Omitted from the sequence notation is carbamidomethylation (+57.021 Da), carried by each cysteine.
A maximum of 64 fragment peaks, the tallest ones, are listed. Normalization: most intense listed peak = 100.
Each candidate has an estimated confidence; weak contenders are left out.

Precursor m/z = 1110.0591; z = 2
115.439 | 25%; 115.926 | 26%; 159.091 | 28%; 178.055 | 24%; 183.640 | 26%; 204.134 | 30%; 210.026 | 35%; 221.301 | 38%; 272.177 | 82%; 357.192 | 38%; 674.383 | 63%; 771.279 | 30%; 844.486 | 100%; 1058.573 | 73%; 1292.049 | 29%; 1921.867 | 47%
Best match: WIGAYENNNVDVGLATGLQGK [probable]
Elemental formula: C98H151N27O32 | Share of listed intensity explained: 49% | Bond coverage: 4 of 20 | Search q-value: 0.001 | Precursor neutral mass: 2218.104 Da
Labelled peaks: 204.134 [y2], 674.383 [y7], 844.486 [y9], 357.192 [b3], 272.177 [a2], 159.091 [Imm-W]

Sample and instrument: Cleaved with trypsin. Instrument used: Orbitrap Fusion. The peak lists were processed by MaxQuant, which moves fragments of known charge to their 1+ m/z.